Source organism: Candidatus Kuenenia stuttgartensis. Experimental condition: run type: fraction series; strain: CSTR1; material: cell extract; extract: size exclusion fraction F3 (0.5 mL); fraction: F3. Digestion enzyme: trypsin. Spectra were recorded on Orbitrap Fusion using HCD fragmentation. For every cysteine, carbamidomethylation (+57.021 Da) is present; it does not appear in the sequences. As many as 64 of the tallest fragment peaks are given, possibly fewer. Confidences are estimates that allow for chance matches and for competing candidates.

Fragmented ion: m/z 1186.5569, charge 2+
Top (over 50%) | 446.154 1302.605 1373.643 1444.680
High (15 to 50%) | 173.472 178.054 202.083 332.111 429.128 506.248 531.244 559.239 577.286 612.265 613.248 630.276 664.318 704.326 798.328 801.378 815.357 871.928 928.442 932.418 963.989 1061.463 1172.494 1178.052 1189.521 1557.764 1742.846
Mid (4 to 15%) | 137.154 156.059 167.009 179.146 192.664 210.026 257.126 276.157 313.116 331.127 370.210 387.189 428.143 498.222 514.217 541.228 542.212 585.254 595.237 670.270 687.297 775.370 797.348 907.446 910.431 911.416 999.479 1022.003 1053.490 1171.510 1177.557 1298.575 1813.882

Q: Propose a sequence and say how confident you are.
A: NSEDLAGQIAALQEMHSATEEK [0.99]

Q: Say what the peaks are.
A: 202.083 b(2) | 257.126 int AGQ | 276.157 y(2) | 313.116 b(3)-H2O | 331.127 b(3) | 332.111 int SED | 370.210 int LAGQ | 387.189 y(3)-H2O | 428.143 b(4)-H2O | 429.128 b(4)-NH3 | 446.154 b(4) | 506.248 y(4) | 531.244 a(5) | 541.228 b(5)-H2O | 542.212 b(5)-NH3 | 559.239 b(5) | 577.286 y(5) | 612.265 b(6)-H2O | 613.248 b(6)-NH3 | 630.276 b(6) | 664.318 y(6) | 670.270 b(7)-NH3 | 687.297 b(7) | 797.348 b(8)-H2O | 798.328 b(8)-NH3 | 801.378 y(7) | 815.357 b(8) | 871.928 y(16)++ | 907.446 y(17)++ | 910.431 b(9)-H2O | 911.416 b(9)-NH3 | 928.442 b(9) | 932.418 y(8) | 963.989 y(18)++ | 999.479 b(10) | 1053.490 b(11)-NH3 | 1061.463 y(9) | 1171.510 y(10)-H2O | 1172.494 y(10)-NH3 | 1177.557 precursor-H2O++ | 1178.052 precursor-NH3++ | 1189.521 y(10) | 1302.605 y(11) | 1373.643 y(12) | 1444.680 y(13) | 1557.764 y(14) | 1742.846 y(16) | 1813.882 y(17)

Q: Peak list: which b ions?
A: b2, b3, b4, b5, b6, b7, b8, b9 and b10.

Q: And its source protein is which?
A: Exonuclease SbcC (KsCSTR_07100, Q1PZM2, Kuenenia stuttgartiensis), residues 133 to 154.

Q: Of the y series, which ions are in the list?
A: y2, y4, y5, y6, y7, y8, y9, y10, y11, y12, y13, y14, y16, y17 and y18.

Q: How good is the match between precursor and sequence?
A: Calculated m/z: 1186.5554; error: +1.3 ppm.